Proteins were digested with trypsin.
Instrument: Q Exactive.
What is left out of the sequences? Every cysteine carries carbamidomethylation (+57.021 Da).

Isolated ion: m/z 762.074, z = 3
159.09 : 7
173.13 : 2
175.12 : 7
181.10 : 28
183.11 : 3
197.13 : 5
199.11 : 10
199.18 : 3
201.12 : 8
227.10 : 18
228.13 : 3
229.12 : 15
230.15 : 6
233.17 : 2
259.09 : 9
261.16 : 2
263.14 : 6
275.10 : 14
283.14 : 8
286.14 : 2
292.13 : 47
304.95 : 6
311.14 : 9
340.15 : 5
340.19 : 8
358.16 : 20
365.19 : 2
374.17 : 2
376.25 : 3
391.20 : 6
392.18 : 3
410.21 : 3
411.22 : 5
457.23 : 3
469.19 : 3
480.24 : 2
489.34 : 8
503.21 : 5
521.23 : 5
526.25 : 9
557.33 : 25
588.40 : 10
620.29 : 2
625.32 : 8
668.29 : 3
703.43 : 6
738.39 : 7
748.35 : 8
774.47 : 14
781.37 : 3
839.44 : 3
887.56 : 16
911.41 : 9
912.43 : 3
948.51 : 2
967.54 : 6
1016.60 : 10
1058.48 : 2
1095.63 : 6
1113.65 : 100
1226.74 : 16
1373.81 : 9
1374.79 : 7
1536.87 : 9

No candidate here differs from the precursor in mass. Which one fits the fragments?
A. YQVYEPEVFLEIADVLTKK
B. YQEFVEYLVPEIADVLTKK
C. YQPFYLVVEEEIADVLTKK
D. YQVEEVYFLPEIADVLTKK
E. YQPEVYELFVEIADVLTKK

D (YQVEEVYFLPEIADVLTKK). The b and y ion matches total 9 for A, 10 for B, 9 for C, 17 for D and 9 for E.

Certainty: almost certain
Ion assignments:
- int PE-CO, 199.11
- int VE-CO, 201.12
- int PE, 227.10
- int QV, 228.13
- int VE, 229.12
- int TK, 230.15
- int FL-CO, 233.17
- int EE, 259.09
- int FL, 261.16
- int VY, 263.14
- b(2)-NH3, 275.10
- int YF-CO, 283.14
- int ADV, 286.14
- b(2), 292.13
- int YF, 311.14
- int VEE-H2O, 340.15
- int LPE, 340.19
- int VEE, 358.16
- b(3)-NH3, 374.17
- y(3), 376.25
- b(3), 391.20
- int EVY, 392.18
- int VYF, 410.21
- int PEIA, 411.22
- int VEEV, 457.23
- y(4), 489.34
- b(4)-NH3, 503.21
- int PEIAD, 526.25
- y(10)++, 557.33
- y(5), 588.40
- int PEIADV, 625.32
- y(6), 703.43
- b(6), 748.35
- y(7), 774.47
- y(8), 887.56
- b(7), 911.41
- y(9), 1016.60
- b(8), 1058.48
- y(10)-H2O, 1095.63
- y(10), 1113.65
- y(11), 1226.74
- y(12), 1373.81
- y(13), 1536.87